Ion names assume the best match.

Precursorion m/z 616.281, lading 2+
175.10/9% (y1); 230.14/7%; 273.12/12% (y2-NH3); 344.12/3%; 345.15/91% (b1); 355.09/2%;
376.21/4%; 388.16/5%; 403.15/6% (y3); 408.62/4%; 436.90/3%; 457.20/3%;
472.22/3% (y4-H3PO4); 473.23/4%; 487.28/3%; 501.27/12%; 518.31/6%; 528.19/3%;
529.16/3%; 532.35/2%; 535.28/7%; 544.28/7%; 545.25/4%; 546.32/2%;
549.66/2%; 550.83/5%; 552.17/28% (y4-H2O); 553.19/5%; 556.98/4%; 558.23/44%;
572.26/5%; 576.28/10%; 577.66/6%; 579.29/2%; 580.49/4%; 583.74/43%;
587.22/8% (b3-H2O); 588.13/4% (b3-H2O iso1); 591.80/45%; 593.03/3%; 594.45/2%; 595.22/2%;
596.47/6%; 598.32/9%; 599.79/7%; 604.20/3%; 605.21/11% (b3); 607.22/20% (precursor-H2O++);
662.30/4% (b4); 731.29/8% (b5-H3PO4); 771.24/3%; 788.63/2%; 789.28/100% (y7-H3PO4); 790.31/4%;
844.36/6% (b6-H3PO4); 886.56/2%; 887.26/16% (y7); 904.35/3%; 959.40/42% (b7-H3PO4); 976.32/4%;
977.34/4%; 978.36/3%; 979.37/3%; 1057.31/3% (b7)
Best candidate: [TMT6plex]-DPYGS[Phospho]LDR, high, 99%
Mods: a TMT 6/10/11-plex tag on the N-terminus and phosphorylation on S5
Formula: C47[13C]4H80N12[15N]O20P
Monoisotopic mass: 1230.5485 Da
Share of listed intensity explained: 54%
From protein: MARVEL domain-containing protein 2 (MARVELD2, Q8N4S9)
Protein positions: 157-164
Neutral mass: 1230.547 Da
Order not fixed by the main ion series: P2-Y3, L6-D7

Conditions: Organism of origin: Homo sapiens. The sample: material: liver biopsy; clinical group: chronic hepatitis C virus infection; treatment: before and after direct-acting antiviral therapy mixed in TMT plex. Recorded on Orbitrap Fusion. Low-resolution MS/MS; allow 0.5 m/z on fragment masses.